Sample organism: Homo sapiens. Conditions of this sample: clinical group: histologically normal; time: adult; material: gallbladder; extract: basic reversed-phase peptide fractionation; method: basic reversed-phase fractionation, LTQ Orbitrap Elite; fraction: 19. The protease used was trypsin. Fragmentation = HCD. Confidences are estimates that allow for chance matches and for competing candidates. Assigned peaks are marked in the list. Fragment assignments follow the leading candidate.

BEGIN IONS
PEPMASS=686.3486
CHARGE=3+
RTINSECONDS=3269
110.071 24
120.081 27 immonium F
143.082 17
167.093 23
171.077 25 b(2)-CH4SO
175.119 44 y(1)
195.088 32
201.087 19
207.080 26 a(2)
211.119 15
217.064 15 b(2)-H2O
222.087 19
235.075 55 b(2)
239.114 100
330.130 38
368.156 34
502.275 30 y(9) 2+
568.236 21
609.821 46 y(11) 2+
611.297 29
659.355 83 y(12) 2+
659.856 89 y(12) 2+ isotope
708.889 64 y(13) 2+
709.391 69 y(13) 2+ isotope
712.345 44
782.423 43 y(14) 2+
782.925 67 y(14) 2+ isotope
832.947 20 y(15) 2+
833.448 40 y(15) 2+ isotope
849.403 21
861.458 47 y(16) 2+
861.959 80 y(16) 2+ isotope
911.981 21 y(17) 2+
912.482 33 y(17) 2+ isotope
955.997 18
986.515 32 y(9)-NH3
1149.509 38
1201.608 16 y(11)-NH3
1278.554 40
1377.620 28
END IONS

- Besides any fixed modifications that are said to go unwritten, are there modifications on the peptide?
  Yes. Modification entry: oxidation on M1.

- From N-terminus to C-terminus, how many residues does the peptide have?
  19 residues.

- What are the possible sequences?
  M[Oxidation]STGTFVVSQPLNYRGGAR
Confidence: high